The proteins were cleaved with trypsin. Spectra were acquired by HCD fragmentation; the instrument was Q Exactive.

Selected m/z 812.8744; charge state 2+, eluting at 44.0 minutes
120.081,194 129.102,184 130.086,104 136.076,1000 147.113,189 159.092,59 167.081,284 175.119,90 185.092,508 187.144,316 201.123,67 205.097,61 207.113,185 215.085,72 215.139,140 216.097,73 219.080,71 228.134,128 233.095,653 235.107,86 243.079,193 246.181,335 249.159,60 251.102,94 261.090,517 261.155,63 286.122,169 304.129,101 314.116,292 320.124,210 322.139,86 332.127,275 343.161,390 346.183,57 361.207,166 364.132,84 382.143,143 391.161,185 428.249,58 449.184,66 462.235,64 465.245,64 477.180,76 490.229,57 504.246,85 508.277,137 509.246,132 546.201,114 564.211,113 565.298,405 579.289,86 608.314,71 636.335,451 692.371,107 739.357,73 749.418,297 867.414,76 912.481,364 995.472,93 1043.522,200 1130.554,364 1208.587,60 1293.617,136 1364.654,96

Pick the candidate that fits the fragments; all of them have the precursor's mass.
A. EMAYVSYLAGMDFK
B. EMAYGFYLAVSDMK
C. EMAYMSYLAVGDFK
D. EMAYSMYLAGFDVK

Answer: D, EMAYSMYLAGFDVK. Matches among the b and y ions: 6 for A, 7 for B, 10 for C and 14 for D.

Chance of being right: 0.99
Marked peaks:
120.08,immonium F
129.10,y1-H2O
130.09,y1-NH3
136.08,immonium Y
147.11,y1
205.10,internal GF
207.11,internal AY-CO
219.08,internal SM
233.10,a2
235.11,internal AY
243.08,b2-H2O
246.18,y2
251.10,internal YS
261.09,b2
304.13,a3
314.12,b3-H2O
320.12,internal GFD
322.14,internal AYS
332.13,b3
361.21,y3
364.13,internal YSM-H2O
382.14,internal YSM
391.16,internal AGFD
477.18,b4-H2O
508.28,y4
564.21,b5-H2O
565.30,y5
636.34,y6
749.42,y7
912.48,y8
1043.52,y9
1130.55,y10
1293.62,y11
1364.65,y12